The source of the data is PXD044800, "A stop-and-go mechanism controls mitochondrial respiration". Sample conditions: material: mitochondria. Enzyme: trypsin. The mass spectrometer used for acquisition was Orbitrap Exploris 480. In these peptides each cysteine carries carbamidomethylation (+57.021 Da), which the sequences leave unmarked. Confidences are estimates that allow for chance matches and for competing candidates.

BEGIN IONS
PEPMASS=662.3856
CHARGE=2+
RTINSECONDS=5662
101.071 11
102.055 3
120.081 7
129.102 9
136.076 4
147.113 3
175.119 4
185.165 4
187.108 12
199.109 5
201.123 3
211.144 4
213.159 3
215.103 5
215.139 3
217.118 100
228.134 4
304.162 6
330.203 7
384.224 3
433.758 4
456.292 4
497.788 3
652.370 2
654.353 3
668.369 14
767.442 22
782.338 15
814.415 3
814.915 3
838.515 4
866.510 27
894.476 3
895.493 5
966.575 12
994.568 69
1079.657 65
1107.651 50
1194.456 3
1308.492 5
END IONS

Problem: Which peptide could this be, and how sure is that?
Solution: VLSRPDVVQLPT (prob. 99%)

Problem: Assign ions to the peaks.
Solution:
Imm-Q	101.071
y1-18	102.055
a2	185.165
internal DV-28	187.108
y2-18	199.109
internal LS	201.123
internal LP	211.144
b2	213.159
internal DV	215.103
y2	217.118
internal VQ	228.134
y3	330.203
b7^2+	384.224
b8^2+	433.758
b4	456.292
b9^2+	497.788
internal PDVVQL	652.370
b6	668.369
b7	767.442
a8	838.515
b8	866.510
a9	966.575
b9	994.568
a10	1079.657
b10	1107.651

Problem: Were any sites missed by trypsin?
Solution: No, none.

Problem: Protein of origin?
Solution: Prohibitin-2 (PHB2, P50085), residues 125 to 136.

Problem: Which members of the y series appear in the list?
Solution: y2 and y3.

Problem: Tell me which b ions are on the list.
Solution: b2, b4, b6, b7, b8, b9 and b10.